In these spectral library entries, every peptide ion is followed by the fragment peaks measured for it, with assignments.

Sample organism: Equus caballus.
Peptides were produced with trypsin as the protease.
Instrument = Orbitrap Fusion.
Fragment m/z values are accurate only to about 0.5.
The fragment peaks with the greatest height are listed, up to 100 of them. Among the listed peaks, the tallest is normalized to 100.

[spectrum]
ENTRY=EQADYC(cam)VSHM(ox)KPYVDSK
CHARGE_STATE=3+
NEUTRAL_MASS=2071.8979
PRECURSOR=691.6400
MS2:
mz: 234.19; relInt: 14; ion: y2
mz: 240.19; relInt: 3
mz: 311.07; relInt: 2
mz: 426.14; relInt: 6
mz: 483.23; relInt: 2
mz: 492.41; relInt: 3
mz: 543.90; relInt: 2
mz: 554.27; relInt: 2
mz: 561.13; relInt: 2
mz: 582.61; relInt: 3
mz: 589.23; relInt: 2
mz: 592.18; relInt: 2
mz: 604.56; relInt: 8
mz: 606.22; relInt: 5
mz: 615.06; relInt: 2
mz: 619.39; relInt: 2
mz: 621.93; relInt: 2
mz: 630.71; relInt: 2
mz: 637.46; relInt: 3
mz: 643.66; relInt: 2
mz: 645.20; relInt: 4
mz: 646.35; relInt: 3
mz: 647.50; relInt: 5
mz: 648.73; relInt: 3
mz: 652.66; relInt: 2
mz: 653.96; relInt: 5
mz: 655.20; relInt: 3
mz: 656.33; relInt: 2
mz: 658.18; relInt: 2
mz: 659.53; relInt: 4
mz: 660.61; relInt: 2
mz: 663.43; relInt: 12
mz: 664.59; relInt: 38
mz: 666.01; relInt: 3
mz: 666.79; relInt: 3
mz: 667.40; relInt: 2
mz: 668.28; relInt: 5
mz: 669.41; relInt: 3
mz: 670.31; relInt: 8
mz: 671.24; relInt: 7
mz: 672.32; relInt: 3
mz: 673.40; relInt: 31
mz: 674.30; relInt: 15
mz: 675.49; relInt: 7
mz: 676.81; relInt: 4
mz: 677.67; relInt: 2
mz: 678.75; relInt: 5
mz: 679.93; relInt: 24
mz: 680.78; relInt: 7
mz: 682.04; relInt: 9
mz: 683.10; relInt: 6
mz: 684.11; relInt: 5
mz: 685.06; relInt: 5
mz: 685.68; relInt: 29; ion: precursor-H2O^3+
mz: 686.47; relInt: 2
mz: 708.39; relInt: 4; ion: y6
mz: 717.50; relInt: 2
mz: 724.33; relInt: 2
mz: 732.70; relInt: 2
mz: 734.04; relInt: 9; ion: y12^2+
mz: 735.04; relInt: 2
mz: 748.54; relInt: 3
mz: 749.73; relInt: 3
mz: 755.93; relInt: 3
mz: 756.89; relInt: 3
mz: 758.08; relInt: 3
mz: 764.19; relInt: 3
mz: 766.56; relInt: 3
mz: 767.69; relInt: 2
mz: 773.40; relInt: 2
mz: 778.63; relInt: 2
mz: 780.79; relInt: 2
mz: 782.43; relInt: 3
mz: 786.78; relInt: 2
mz: 788.61; relInt: 2
mz: 789.75; relInt: 2
mz: 790.93; relInt: 2
mz: 799.55; relInt: 3
mz: 807.21; relInt: 2
mz: 810.80; relInt: 2
mz: 815.61; relInt: 20; ion: y13^2+
mz: 816.54; relInt: 5
mz: 848.15; relInt: 2
mz: 853.39; relInt: 2
mz: 854.31; relInt: 2
mz: 873.09; relInt: 12; ion: y14^2+
mz: 879.68; relInt: 3
mz: 881.07; relInt: 2
mz: 885.07; relInt: 2
mz: 886.21; relInt: 2
mz: 903.02; relInt: 2
mz: 904.71; relInt: 4
mz: 905.78; relInt: 2
mz: 908.67; relInt: 23; ion: y15^2+
mz: 909.40; relInt: 3
mz: 911.62; relInt: 100; ion: b15-H2O^2+
mz: 912.47; relInt: 20
mz: 920.55; relInt: 21; ion: b15^2+
mz: 921.43; relInt: 4
mz: 1072.45; relInt: 2
Estimated probability: 99%

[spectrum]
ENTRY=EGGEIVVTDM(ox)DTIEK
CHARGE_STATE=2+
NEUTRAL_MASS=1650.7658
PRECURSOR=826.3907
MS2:
mz: 346.26; relInt: 5
mz: 355.14; relInt: 7; ion: b4-H2O
mz: 459.37; relInt: 7
mz: 468.20; relInt: 15; ion: b5-H2O
mz: 486.28; relInt: 9; ion: b5
mz: 490.28; relInt: 6; ion: y4
mz: 523.84; relInt: 7
mz: 567.34; relInt: 18; ion: b6-H2O
mz: 585.28; relInt: 19; ion: b6
mz: 588.32; relInt: 14; ion: y5-NH3
mz: 606.37; relInt: 18
mz: 632.07; relInt: 8
mz: 659.78; relInt: 5
mz: 666.36; relInt: 8; ion: b7-H2O
mz: 679.92; relInt: 6
mz: 684.39; relInt: 15; ion: b7
mz: 685.37; relInt: 10
mz: 688.39; relInt: 21
mz: 689.36; relInt: 8
mz: 704.59; relInt: 5
mz: 705.61; relInt: 6
mz: 715.66; relInt: 8
mz: 716.42; relInt: 5
mz: 719.52; relInt: 5
mz: 721.03; relInt: 15
mz: 723.56; relInt: 5
mz: 743.39; relInt: 5
mz: 747.10; relInt: 8
mz: 752.45; relInt: 10; ion: y6
mz: 759.62; relInt: 5
mz: 762.35; relInt: 12
mz: 765.66; relInt: 5
mz: 767.48; relInt: 8; ion: b8-H2O
mz: 768.69; relInt: 7
mz: 772.44; relInt: 9
mz: 774.55; relInt: 5
mz: 775.50; relInt: 7
mz: 777.11; relInt: 5
mz: 781.57; relInt: 5
mz: 782.66; relInt: 5
mz: 783.55; relInt: 5
mz: 785.69; relInt: 7
mz: 790.32; relInt: 8
mz: 791.37; relInt: 6
mz: 792.64; relInt: 7
mz: 793.67; relInt: 14
mz: 794.71; relInt: 47
mz: 795.38; relInt: 13
mz: 796.50; relInt: 12
mz: 798.61; relInt: 5
mz: 799.64; relInt: 7
mz: 804.15; relInt: 9
mz: 805.26; relInt: 8
mz: 807.37; relInt: 7
mz: 808.50; relInt: 39
mz: 809.36; relInt: 11
mz: 810.59; relInt: 10
mz: 813.52; relInt: 5
mz: 814.39; relInt: 18
mz: 815.32; relInt: 15
mz: 817.10; relInt: 40; ion: precursor-H2O^2+
mz: 817.97; relInt: 21
mz: 853.62; relInt: 5
mz: 867.41; relInt: 19; ion: y7
mz: 875.63; relInt: 5
mz: 901.20; relInt: 5
mz: 907.08; relInt: 5
mz: 907.84; relInt: 9
mz: 910.42; relInt: 5
mz: 916.09; relInt: 5
mz: 948.87; relInt: 14
mz: 949.86; relInt: 18
mz: 950.61; relInt: 11
mz: 954.35; relInt: 9
mz: 968.46; relInt: 54; ion: y8
mz: 969.41; relInt: 18; ion: y8 isotope
mz: 982.69; relInt: 5
mz: 984.67; relInt: 4
mz: 989.47; relInt: 5
mz: 1007.48; relInt: 8
mz: 1013.79; relInt: 8
mz: 1026.83; relInt: 13
mz: 1028.02; relInt: 10
mz: 1029.31; relInt: 5
mz: 1046.50; relInt: 100
mz: 1047.50; relInt: 31
mz: 1048.43; relInt: 5
mz: 1059.31; relInt: 8
mz: 1064.56; relInt: 5
mz: 1067.55; relInt: 68; ion: y9
mz: 1068.55; relInt: 19; ion: y9 isotope
mz: 1080.72; relInt: 6
mz: 1085.75; relInt: 5
mz: 1161.81; relInt: 5
mz: 1166.59; relInt: 30; ion: y10
mz: 1167.56; relInt: 13; ion: y10 isotope
mz: 1175.53; relInt: 13
mz: 1263.60; relInt: 5; ion: b12
mz: 1279.71; relInt: 8; ion: y11
mz: 1376.66; relInt: 8; ion: b13
Estimated probability: 99%

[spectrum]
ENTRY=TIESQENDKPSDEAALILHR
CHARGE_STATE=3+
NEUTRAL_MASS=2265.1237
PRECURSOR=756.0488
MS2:
mz: 425.19; relInt: 13; ion: y3
mz: 538.34; relInt: 24; ion: y4
mz: 569.15; relInt: 9
mz: 611.44; relInt: 13; ion: y11^2+
mz: 621.78; relInt: 11
mz: 633.61; relInt: 9
mz: 634.66; relInt: 24
mz: 640.32; relInt: 8
mz: 642.03; relInt: 18
mz: 646.60; relInt: 11
mz: 650.34; relInt: 30
mz: 651.42; relInt: 21
mz: 653.94; relInt: 15
mz: 660.34; relInt: 9
mz: 666.95; relInt: 13
mz: 672.62; relInt: 11
mz: 675.53; relInt: 30; ion: y12^2+
mz: 677.38; relInt: 10
mz: 678.98; relInt: 17
mz: 684.47; relInt: 18
mz: 685.10; relInt: 40; ion: y18^3+
mz: 688.18; relInt: 8; ion: b6
mz: 689.19; relInt: 8
mz: 691.75; relInt: 19
mz: 692.56; relInt: 9
mz: 695.34; relInt: 12
mz: 702.55; relInt: 18
mz: 703.44; relInt: 10
mz: 706.43; relInt: 9
mz: 710.36; relInt: 13
mz: 711.48; relInt: 18
mz: 714.99; relInt: 8
mz: 719.27; relInt: 14
mz: 720.42; relInt: 16
mz: 721.47; relInt: 16
mz: 722.50; relInt: 23; ion: y6
mz: 723.55; relInt: 23
mz: 725.24; relInt: 9
mz: 726.14; relInt: 13
mz: 727.46; relInt: 14
mz: 728.34; relInt: 10
mz: 729.37; relInt: 21
mz: 732.63; relInt: 22
mz: 733.46; relInt: 8
mz: 734.28; relInt: 43
mz: 735.39; relInt: 27
mz: 736.47; relInt: 8
mz: 737.41; relInt: 59; ion: b13^2+
mz: 738.41; relInt: 68
mz: 739.38; relInt: 30
mz: 740.67; relInt: 16
mz: 741.54; relInt: 14
mz: 742.71; relInt: 16
mz: 743.81; relInt: 29
mz: 744.58; relInt: 13
mz: 745.79; relInt: 16
mz: 746.71; relInt: 39
mz: 747.40; relInt: 27
mz: 748.22; relInt: 12
mz: 749.63; relInt: 13
mz: 772.67; relInt: 9
mz: 780.96; relInt: 10
mz: 790.16; relInt: 8; ion: y14^2+
mz: 795.14; relInt: 8
mz: 799.54; relInt: 10
mz: 802.58; relInt: 8; ion: b7
mz: 808.45; relInt: 12; ion: b15^2+
mz: 842.80; relInt: 8
mz: 845.14; relInt: 9
mz: 847.26; relInt: 8
mz: 849.40; relInt: 9
mz: 854.52; relInt: 14; ion: y15^2+
mz: 856.34; relInt: 14
mz: 858.56; relInt: 8
mz: 864.66; relInt: 17
mz: 865.60; relInt: 11
mz: 891.39; relInt: 14
mz: 892.85; relInt: 14
mz: 899.34; relInt: 10
mz: 900.69; relInt: 9
mz: 909.78; relInt: 16
mz: 910.72; relInt: 11
mz: 912.75; relInt: 9
mz: 917.36; relInt: 11; ion: b8
mz: 918.65; relInt: 22; ion: y16^2+
mz: 921.86; relInt: 8
mz: 936.05; relInt: 9
mz: 950.73; relInt: 24
mz: 951.54; relInt: 31
mz: 953.50; relInt: 12
mz: 962.17; relInt: 32; ion: y17^2+
mz: 1000.62; relInt: 8
mz: 1002.56; relInt: 9
mz: 1017.70; relInt: 22
mz: 1018.57; relInt: 11
mz: 1026.69; relInt: 100; ion: y18^2+
mz: 1027.45; relInt: 14
mz: 1032.84; relInt: 9
mz: 1046.83; relInt: 11
mz: 1124.56; relInt: 13; ion: y10
Estimated probability: 99%

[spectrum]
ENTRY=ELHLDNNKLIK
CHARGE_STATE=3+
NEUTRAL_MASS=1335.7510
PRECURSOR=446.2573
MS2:
mz: 365.61; relInt: 5
mz: 423.03; relInt: 1
mz: 429.10; relInt: 1
mz: 430.13; relInt: 12
mz: 431.17; relInt: 1
mz: 434.58; relInt: 5
mz: 436.60; relInt: 1
mz: 440.45; relInt: 100; ion: precursor-H2O^3+
mz: 479.46; relInt: 2; ion: y8^2+
mz: 545.31; relInt: 1
mz: 548.00; relInt: 3; ion: y9^2+
mz: 554.33; relInt: 2
mz: 555.47; relInt: 2
mz: 556.45; relInt: 1
mz: 595.63; relInt: 3
Estimated probability: 99%

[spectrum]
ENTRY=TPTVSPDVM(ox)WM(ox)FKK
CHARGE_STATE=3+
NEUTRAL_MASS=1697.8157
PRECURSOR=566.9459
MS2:
mz: 181.10; relInt: 4
mz: 199.03; relInt: 11; ion: b2
mz: 200.12; relInt: 5
mz: 215.04; relInt: 4
mz: 288.11; relInt: 4
mz: 293.24; relInt: 4
mz: 363.23; relInt: 4
mz: 378.59; relInt: 5
mz: 389.17; relInt: 8
mz: 406.84; relInt: 5
mz: 435.15; relInt: 4
mz: 439.28; relInt: 10
mz: 440.49; relInt: 5
mz: 455.30; relInt: 7
mz: 464.35; relInt: 4
mz: 467.93; relInt: 6
mz: 472.82; relInt: 15; ion: b9^2+
mz: 473.47; relInt: 6
mz: 478.19; relInt: 4
mz: 479.20; relInt: 4
mz: 480.91; relInt: 5
mz: 486.29; relInt: 7; ion: b5
mz: 487.23; relInt: 8
mz: 488.32; relInt: 5
mz: 491.26; relInt: 15
mz: 492.22; relInt: 8
mz: 495.02; relInt: 51
mz: 496.32; relInt: 5
mz: 499.38; relInt: 10
mz: 500.36; relInt: 4
mz: 501.41; relInt: 41; ion: y7^2+
mz: 506.40; relInt: 16
mz: 507.38; relInt: 7
mz: 512.41; relInt: 12
mz: 513.25; relInt: 4
mz: 519.05; relInt: 5
mz: 520.16; relInt: 8
mz: 521.20; relInt: 6
mz: 522.26; relInt: 5
mz: 523.34; relInt: 7
mz: 529.43; relInt: 5
mz: 530.41; relInt: 10
mz: 531.42; relInt: 10
mz: 532.36; relInt: 6
mz: 533.47; relInt: 93; ion: y13^3+
mz: 537.10; relInt: 4
mz: 538.17; relInt: 4
mz: 539.04; relInt: 5
mz: 539.91; relInt: 23
mz: 543.37; relInt: 4
mz: 545.86; relInt: 55
mz: 546.64; relInt: 19
mz: 547.42; relInt: 6
mz: 548.33; relInt: 73
mz: 549.31; relInt: 50
mz: 550.33; relInt: 6
mz: 551.25; relInt: 5
mz: 555.16; relInt: 8
mz: 557.33; relInt: 8
mz: 558.16; relInt: 14
mz: 560.21; relInt: 19
mz: 561.15; relInt: 66; ion: precursor-H2O^3+
mz: 574.27; relInt: 4
mz: 599.37; relInt: 10
mz: 607.18; relInt: 5
mz: 618.88; relInt: 4
mz: 631.10; relInt: 8
mz: 640.32; relInt: 7
mz: 641.88; relInt: 4
mz: 650.80; relInt: 37; ion: y10^2+
mz: 651.53; relInt: 28
mz: 654.06; relInt: 4
mz: 655.65; relInt: 7
mz: 656.39; relInt: 7
mz: 675.08; relInt: 7
mz: 691.04; relInt: 5
mz: 696.16; relInt: 4
mz: 697.31; relInt: 4
mz: 698.46; relInt: 9; ion: b7
mz: 699.31; relInt: 6
mz: 700.66; relInt: 23; ion: y11^2+
mz: 719.10; relInt: 5
mz: 734.70; relInt: 6
mz: 742.07; relInt: 34
mz: 742.74; relInt: 9
mz: 748.64; relInt: 5
mz: 751.11; relInt: 100; ion: y12^2+
mz: 751.96; relInt: 17
mz: 756.54; relInt: 4
mz: 767.35; relInt: 5
mz: 768.49; relInt: 4
mz: 777.73; relInt: 27
mz: 778.49; relInt: 17
mz: 779.40; relInt: 5
mz: 785.93; relInt: 8
mz: 797.72; relInt: 16
mz: 799.38; relInt: 7
mz: 800.55; relInt: 4
mz: 961.42; relInt: 6
mz: 971.60; relInt: 4
Estimated probability: 99%